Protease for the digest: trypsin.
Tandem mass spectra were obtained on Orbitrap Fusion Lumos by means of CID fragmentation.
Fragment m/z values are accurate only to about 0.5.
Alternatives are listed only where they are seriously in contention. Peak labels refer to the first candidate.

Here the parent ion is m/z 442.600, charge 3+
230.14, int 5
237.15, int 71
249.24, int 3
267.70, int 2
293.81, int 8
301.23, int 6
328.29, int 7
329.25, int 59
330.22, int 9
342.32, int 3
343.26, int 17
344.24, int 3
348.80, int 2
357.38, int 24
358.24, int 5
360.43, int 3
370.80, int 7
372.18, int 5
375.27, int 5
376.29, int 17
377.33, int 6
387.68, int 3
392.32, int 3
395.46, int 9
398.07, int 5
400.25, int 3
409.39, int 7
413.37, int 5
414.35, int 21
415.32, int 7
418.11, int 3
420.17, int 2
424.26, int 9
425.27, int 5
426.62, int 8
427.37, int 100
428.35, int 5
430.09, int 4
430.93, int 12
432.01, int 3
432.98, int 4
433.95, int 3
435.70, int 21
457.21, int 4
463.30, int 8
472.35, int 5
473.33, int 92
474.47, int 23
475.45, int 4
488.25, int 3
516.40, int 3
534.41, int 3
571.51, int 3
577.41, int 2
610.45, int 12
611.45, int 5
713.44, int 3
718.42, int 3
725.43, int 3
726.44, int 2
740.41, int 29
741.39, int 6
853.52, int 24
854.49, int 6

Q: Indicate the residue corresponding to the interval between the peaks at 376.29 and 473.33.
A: They sit 97.04 apart, and that matches proline (P) (residue mass 97.05).

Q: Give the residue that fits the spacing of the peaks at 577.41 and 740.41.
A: A difference of 163.00 is observed; it matches tyrosine (Y), residue mass 163.06.

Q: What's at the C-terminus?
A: K, that is, lysine.

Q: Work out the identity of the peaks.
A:
ion	m/z
b5++	427.37
y2+	473.33
y2++	237.15
b4+	740.41
b5+	853.52
y2+ iso1	474.47
y1+	376.29
y3++	293.81
b5+ iso1	854.49
b4+ iso1	741.39
y1+ iso1	377.33
y4++	375.27
b3+	577.41

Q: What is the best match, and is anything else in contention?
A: [TMT6plex]-EFAYLPK[TMT6plex] (confidence 95%)

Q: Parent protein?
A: NAD(P)H-quinone oxidoreductase subunit I (ndhI, Q31NJ5), residues 160 to 166.